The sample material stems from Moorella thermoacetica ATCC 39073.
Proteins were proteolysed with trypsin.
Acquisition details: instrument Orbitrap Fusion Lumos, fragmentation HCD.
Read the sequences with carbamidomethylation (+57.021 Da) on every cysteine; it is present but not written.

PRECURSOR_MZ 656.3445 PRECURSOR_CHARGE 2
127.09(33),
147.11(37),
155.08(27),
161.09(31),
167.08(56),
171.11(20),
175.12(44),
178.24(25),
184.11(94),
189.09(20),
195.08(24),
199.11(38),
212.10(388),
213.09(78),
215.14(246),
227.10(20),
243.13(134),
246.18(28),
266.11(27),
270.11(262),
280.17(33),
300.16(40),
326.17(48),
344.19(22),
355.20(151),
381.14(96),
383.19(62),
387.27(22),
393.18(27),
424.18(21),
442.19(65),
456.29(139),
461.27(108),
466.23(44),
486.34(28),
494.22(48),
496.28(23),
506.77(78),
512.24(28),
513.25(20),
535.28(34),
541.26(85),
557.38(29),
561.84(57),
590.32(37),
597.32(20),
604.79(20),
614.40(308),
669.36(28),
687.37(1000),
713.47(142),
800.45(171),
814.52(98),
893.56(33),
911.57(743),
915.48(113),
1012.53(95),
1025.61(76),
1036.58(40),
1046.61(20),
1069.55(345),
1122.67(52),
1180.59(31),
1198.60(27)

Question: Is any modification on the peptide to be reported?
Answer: None to report.

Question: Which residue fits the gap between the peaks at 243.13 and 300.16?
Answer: The interval measures 57.03 and matches glycine (G), residue mass 57.02.

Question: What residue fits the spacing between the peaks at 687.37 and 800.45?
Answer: The interval measures 113.08 and matches leucine or isoleucine (L/I), residue mass 113.08.

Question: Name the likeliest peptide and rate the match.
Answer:
  LEGPDLPESQVK (very high)

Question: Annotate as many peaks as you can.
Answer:
687.37: y6
1069.55: y10
270.11: int. GPD
215.14: a2
800.45: y7
243.13: b2
915.48: y8
461.27: y4
1012.53: y9
541.26: int. PESQV
213.09: int. PD
506.77: y9 2+
442.19: int. PESQ
383.19: int. GPDL
494.22: b5-H2O
326.17: int. PDL
300.16: b3
199.11: int. PE-CO
147.11: y1
590.32: y5
535.28: y10 2+
127.09: int. GP-CO
1180.59: y11-H2O
246.18: y2
669.36: y6-H2O
512.24: b5
155.08: int. GP
1198.60: y11
344.19: y6 2+
227.10: int. PE
Likely interfering peptide: TSPNPTVGAVIVR, charge 2, m/z 655.88; its peaks: y1 175.12, b2 189.09, y3 387.27, y4 486.34, y5 557.38, y6 614.40, y7 713.47, y8 814.52, y9 911.57, y10 1025.61, y11 1122.67